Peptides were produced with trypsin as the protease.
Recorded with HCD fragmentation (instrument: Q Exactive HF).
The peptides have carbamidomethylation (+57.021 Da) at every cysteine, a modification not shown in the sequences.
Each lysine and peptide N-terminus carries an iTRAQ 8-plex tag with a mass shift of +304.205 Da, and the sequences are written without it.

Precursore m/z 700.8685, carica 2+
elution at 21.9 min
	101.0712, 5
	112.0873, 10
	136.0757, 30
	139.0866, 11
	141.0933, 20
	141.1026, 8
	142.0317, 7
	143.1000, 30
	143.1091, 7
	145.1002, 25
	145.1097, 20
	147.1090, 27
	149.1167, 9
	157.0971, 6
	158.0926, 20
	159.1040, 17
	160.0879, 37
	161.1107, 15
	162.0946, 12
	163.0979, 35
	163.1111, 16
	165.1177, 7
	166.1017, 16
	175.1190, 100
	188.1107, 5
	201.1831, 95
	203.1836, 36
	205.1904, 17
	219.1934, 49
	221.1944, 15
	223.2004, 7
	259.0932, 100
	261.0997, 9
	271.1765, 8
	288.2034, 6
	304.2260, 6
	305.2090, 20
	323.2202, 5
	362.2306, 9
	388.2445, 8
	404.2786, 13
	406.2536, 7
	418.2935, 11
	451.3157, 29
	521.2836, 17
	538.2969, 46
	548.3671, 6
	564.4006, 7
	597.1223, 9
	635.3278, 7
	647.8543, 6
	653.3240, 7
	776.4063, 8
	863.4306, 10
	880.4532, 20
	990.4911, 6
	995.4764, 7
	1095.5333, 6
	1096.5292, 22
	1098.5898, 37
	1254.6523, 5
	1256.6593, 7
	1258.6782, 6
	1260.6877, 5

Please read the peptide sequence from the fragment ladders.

From precursor m/z 700.8685 and charge 2+, the neutral mass comes to 1399.722 Da.

y ions: C-terminus first, starting mass water plus a proton (19.018):
y1 175.1190: +156.1012 = R
y2 288.2034: +113.0844 = L/I
y4 538.2969: +250.0935 = a gap consistent with S + Y
y5 653.3240: +115.0271 = D
y7 880.4532: +227.1292 = a gap consistent with A + R, or L/I + N, or Q + V
y8 995.4764: +115.0232 = D
Going from the last y ion to the whole peptide (MH+): 405.25 = T with the terminal +304.21

We read the b series from the N-terminus, starting from a proton (1.007):
b1 406.2536: +405.2463 = T with the terminal +304.21
b2 521.2836: +115.0300 = D
b3 635.3278: +114.0442 = N
b5 863.4306: +228.1028 = a gap consistent with D + L/I, or E + V, or M + P, or N + N

Between the cleavages of b 635.3278 and y 653.3240, by the precursor mass: 113.09 = L/I

The steps fix TDNLD<gap 250.0935>LR, where a mass stands for residues that they leave open. Each L may be isoleucine.

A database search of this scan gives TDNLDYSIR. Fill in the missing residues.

250.0935 Da is YS, whose residues add up to 250.095.
Peptide mass: 1399.725 Da (calculated).

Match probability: 99%
Fragment assignments: y(1) (175.1190); y(2) (288.2034); y(4) (538.2969); y(5) (653.3240); y(7) (880.4532); y(8) (995.4764); b(1) (406.2536); b(2) (521.2836); b(3) (635.3278); b(5) (863.4306); y(1)-NH3 (158.0926); y(2)-NH3 (271.1765); b(7)-H2O (1095.5333); b(7)-NH3 (1096.5292); Imm-R-NH3 (112.0873); Imm-Y (136.0757)